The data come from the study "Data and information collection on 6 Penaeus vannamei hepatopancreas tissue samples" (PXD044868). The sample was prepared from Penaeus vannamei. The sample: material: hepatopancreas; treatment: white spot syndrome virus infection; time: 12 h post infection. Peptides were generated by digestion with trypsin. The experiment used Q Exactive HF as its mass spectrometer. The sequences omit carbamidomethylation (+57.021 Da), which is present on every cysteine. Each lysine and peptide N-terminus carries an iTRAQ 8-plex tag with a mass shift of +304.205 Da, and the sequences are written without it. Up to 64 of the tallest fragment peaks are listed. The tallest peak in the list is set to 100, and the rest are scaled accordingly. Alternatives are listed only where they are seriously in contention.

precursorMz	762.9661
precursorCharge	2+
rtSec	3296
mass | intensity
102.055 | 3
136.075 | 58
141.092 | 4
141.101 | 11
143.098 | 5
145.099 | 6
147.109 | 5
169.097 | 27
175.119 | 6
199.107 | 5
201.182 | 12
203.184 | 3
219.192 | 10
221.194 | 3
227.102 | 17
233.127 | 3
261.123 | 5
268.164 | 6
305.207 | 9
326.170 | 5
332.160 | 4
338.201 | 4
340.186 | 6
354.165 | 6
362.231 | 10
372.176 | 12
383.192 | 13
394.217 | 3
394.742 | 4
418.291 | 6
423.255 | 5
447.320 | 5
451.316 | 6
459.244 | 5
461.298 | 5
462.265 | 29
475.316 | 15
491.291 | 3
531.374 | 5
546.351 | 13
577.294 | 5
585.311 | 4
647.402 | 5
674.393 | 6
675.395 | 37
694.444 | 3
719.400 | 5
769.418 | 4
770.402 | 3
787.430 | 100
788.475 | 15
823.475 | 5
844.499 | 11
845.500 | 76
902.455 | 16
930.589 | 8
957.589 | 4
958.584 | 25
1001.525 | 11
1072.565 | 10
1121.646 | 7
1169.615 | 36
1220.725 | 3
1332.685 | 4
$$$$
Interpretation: WLDILEK
Match confidence: uncertain
Measured neutral mass: 1523.918 Da
Ions assigned: 102.055 [E immonium], 451.316 [y1], 491.291 [b1], 719.400 [b3]